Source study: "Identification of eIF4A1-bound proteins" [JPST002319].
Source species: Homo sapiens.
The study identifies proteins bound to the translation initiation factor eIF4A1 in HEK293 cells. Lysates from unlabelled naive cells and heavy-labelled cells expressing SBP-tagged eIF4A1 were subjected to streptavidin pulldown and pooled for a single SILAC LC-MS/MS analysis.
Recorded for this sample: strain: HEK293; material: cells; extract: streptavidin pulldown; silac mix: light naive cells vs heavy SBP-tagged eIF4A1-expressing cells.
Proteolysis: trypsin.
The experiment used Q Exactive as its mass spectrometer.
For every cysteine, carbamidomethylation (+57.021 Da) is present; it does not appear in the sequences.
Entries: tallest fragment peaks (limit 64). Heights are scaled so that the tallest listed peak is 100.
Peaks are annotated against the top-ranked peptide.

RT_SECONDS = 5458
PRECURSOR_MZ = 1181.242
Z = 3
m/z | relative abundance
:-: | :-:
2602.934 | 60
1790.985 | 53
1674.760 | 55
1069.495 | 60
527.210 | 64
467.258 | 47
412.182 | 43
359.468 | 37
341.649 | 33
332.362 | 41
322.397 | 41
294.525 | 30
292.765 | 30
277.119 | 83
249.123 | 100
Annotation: y4 at 467.258; y10 at 1069.495; y15 at 1674.760; b2 at 277.119; a2 at 249.123; internal-PEGQ at 412.182; internal-PEGQD at 527.210
Top hit: EFLPEGQDIGAFVAEQK[Label:13C(6)15N(2)]VEYTLGEESEAPGQR[Label:13C(6)15N(4)]
Confidence in the match: toss-up
Precursor neutral mass: 3540.704 Da